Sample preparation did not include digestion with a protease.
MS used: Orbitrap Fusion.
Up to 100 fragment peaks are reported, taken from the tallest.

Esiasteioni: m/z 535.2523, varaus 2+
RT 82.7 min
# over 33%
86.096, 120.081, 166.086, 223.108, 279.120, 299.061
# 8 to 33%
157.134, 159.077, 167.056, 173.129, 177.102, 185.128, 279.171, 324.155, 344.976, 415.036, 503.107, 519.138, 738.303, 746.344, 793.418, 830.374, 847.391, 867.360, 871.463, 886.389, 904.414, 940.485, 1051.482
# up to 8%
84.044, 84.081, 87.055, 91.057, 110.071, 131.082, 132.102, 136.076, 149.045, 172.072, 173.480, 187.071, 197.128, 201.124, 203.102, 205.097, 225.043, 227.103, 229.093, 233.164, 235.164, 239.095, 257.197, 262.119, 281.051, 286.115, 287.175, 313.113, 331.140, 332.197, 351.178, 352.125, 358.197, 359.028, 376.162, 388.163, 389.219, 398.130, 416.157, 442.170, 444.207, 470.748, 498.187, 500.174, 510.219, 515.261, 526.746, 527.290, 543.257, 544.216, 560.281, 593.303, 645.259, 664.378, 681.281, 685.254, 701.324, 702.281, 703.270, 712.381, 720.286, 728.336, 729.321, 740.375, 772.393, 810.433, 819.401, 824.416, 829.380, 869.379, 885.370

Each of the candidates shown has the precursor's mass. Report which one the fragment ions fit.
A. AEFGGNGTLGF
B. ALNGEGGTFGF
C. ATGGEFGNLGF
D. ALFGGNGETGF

Choice D (ALFGGNGETGF).

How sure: 0.99
Peak identities: 166.086 y1, 223.108 y2, 324.155 y3, 510.219 y5, 681.281 y7, 738.303 y8, 885.370 y9, 185.128 b2, 332.197 b3, 389.219 b4, 560.281 b6, 746.344 b8, 847.391 b9, 904.414 b10, 205.097 y2-H2O, 720.286 y8-H2O, 867.360 y9-H2O, 543.257 b6-NH3, 728.336 b8-H2O, 729.321 b8-NH3, 829.380 b9-H2O, 830.374 b9-NH3, 157.134 a2, 819.401 a9, 131.082 internal TG-CO, 159.077 internal TG, 172.072 internal GN, 187.071 internal GE, 229.093 internal GGN, 262.119 internal FGG, 286.115 internal GGNG, 376.162 internal FGGN, 84.044 E-H2O immonium, 86.096 L/I immonium, 87.055 N immonium, 120.081 F immonium